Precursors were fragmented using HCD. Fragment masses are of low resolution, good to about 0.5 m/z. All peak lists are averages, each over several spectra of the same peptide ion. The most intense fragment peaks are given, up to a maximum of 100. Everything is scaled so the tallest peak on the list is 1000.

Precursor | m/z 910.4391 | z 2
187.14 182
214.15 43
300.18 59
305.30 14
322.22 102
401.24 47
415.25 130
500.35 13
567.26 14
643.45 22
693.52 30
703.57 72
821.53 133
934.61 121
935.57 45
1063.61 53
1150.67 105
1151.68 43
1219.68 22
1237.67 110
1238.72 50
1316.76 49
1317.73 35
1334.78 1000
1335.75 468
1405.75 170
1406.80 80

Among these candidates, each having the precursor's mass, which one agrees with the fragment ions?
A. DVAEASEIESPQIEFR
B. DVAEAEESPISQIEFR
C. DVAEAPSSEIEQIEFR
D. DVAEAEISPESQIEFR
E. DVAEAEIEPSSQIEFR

The answer is DVAEAPSSEIEQIEFR, option C. Per candidate, the matched b and y ions number 5 for A, 5 for B, 10 for C, 5 for D and 5 for E.

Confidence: almost certain, 98%
Ions assigned:
322.22,y(2)
821.53,y(6)
934.61,y(7)
1063.61,y(8)
1150.67,y(9)
1237.67,y(10)
1334.78,y(11)
1405.75,y(12)
703.57,y(12)^2
415.25,b(4)
305.30,y(2)-17
1219.68,y(10)-18
1316.76,y(11)-18
187.14,a(2)
935.57,y(7) 13C
1151.68,y(9) 13C
1335.75,y(11) 13C
1406.80,y(12) 13C